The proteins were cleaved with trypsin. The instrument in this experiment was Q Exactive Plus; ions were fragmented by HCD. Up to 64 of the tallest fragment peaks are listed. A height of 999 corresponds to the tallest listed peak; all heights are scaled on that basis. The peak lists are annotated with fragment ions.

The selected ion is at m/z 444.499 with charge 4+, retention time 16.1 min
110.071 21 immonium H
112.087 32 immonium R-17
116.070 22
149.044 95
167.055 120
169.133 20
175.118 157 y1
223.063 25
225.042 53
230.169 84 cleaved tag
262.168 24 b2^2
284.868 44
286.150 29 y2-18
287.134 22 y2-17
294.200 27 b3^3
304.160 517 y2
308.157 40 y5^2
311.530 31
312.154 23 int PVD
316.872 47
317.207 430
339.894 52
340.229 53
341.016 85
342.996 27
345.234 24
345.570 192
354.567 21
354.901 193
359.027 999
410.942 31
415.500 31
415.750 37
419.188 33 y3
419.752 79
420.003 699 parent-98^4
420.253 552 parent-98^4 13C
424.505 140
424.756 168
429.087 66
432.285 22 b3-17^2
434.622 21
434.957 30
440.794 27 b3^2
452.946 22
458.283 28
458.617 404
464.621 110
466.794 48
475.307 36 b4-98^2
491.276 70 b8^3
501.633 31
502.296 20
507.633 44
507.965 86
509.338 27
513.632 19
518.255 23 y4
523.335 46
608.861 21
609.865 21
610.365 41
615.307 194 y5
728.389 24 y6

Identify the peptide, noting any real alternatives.
(+229.16)-HRK(+229.16)S(+79.97)LPVDER
Assignment confidence: secure

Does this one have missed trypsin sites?
Yes, 2: after R2 and K3.

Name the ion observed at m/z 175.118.
The ion y1 accounts for m/z 175.118: the last residue (R), charge 1+.